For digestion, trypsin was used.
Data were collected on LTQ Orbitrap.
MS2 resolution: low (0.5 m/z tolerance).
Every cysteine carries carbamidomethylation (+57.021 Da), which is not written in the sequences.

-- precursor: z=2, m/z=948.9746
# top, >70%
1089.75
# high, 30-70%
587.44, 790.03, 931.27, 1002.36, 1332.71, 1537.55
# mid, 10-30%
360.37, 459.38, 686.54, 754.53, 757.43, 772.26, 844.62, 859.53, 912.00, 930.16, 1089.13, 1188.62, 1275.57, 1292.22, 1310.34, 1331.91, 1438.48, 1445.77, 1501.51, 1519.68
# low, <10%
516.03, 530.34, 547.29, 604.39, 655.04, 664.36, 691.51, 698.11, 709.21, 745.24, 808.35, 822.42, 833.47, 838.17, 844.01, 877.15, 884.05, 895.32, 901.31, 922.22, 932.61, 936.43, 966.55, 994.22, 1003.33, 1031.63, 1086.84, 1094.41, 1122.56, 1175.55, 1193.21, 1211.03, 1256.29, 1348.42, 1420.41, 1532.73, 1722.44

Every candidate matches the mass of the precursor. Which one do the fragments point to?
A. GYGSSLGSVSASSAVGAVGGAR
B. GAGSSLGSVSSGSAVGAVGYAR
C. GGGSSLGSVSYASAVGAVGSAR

Choice A (GYGSSLGSVSASSAVGAVGGAR).

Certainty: very high
Ions assigned: y4 (360.37); y5 (459.38); y6 (530.34); b6-H2O (547.29); y7 (587.44); b7-H2O (604.39); y8 (686.54); b8-H2O (691.51); b8 (709.21); y9 (757.43); b9 (808.35); y10 (844.62); b10 (895.32); y11 (931.27); b11 (966.55); y12 (1002.36); y12 isotope (1003.33); y13 (1089.75); b13-H2O (1122.56); y14 (1188.62); y15 (1275.57); y16 (1332.71); b17 (1438.48); y17 (1445.77); b18-H2O (1519.68); y18 (1532.73); b18 (1537.55)